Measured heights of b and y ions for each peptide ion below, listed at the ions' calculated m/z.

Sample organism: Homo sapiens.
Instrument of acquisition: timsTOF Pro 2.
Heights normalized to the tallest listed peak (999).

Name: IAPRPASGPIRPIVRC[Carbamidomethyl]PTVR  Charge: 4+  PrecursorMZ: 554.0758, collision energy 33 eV
316.66 999 y5²⁺
375.24 962 y3
438.28 598 b4
472.29 984 y4
549.32 759 y9²⁺
558.84 882 b11²⁺
607.36 445 b12²⁺
632.32 357 y5
693.40 671 b7
750.43 700 b8
888.51 365 y16²⁺
960.56 387 b10

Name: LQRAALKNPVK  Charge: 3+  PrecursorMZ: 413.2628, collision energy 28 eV
343.23 471 y3
391.26 662 b7²⁺
398.25 356 b3
448.28 421 b8²⁺
457.28 329 y4
469.29 341 b4
498.82 659 y9²⁺
540.33 475 b5
562.85 628 y10²⁺
585.37 337 y5
653.41 444 b6
698.46 341 y6
769.49 310 y7
781.50 999 b7
895.55 368 b8
996.63 256 y9

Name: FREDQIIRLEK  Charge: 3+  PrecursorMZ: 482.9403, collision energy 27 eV
276.16 463 y2
389.24 268 y3
433.22 400 b3
450.29 498 y7²⁺
529.79 380 b8²⁺
545.34 407 y4
548.25 999 b4
572.32 407 y9²⁺
586.33 299 b9²⁺
650.37 369 y10²⁺
650.85 505 b10²⁺
658.42 522 y5
676.30 724 b5
771.51 244 y6
789.39 324 b6
899.57 212 y7
902.47 216 b7

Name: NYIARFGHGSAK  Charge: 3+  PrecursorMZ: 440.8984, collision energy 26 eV
305.18 133 y3
362.20 252 y4
430.23 273 y8²⁺
465.75 999 y9²⁺
499.26 273 y5
522.29 793 y10²⁺
556.28 125 y6
603.82 566 y11²⁺
703.35 97 y7
822.43 199 b7
859.45 186 y8
930.49 138 y9

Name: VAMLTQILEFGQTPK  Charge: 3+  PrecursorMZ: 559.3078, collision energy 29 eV
244.17 604 y2
516.29 493 b5
530.29 635 y5
644.34 524 b6
677.36 759 y6
753.41 537 y13²⁺
806.40 999 y7
919.49 278 y8

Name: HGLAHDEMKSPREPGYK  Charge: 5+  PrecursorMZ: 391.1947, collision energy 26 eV
308.17 234 b3
316.15 931 b6²⁺
379.21 931 b4
380.67 518 b7²⁺
423.73 752 y7²⁺
464.25 432 y4
516.27 715 b5
596.81 962 y10²⁺
602.28 715 b11²⁺
631.29 518 b6
760.34 321 b7
787.38 999 y13²⁺
846.45 364 y7
933.48 567 y8

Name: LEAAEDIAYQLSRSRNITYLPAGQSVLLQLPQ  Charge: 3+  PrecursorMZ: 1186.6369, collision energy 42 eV
244.13 999 y2
357.21 593 y3
485.27 946 y4
598.36 774 y5
629.28 398 b6
711.44 263 y6
897.54 601 y8
909.46 338 b16²⁺
966.00 631 b17²⁺
1016.53 736 b18²⁺
1082.62 436 y10
1098.06 676 b19²⁺
1154.60 729 b20²⁺
1227.69 496 y22²⁺
1238.65 406 b22²⁺
1250.71 451 y12
1331.19 323 b24²⁺
1363.79 323 y13
1408.77 413 y25²⁺
1424.24 225 b26²⁺
1537.32 841 b28²⁺
1601.35 992 b29²⁺
1657.89 826 b30²⁺
1658.39 330 y30²⁺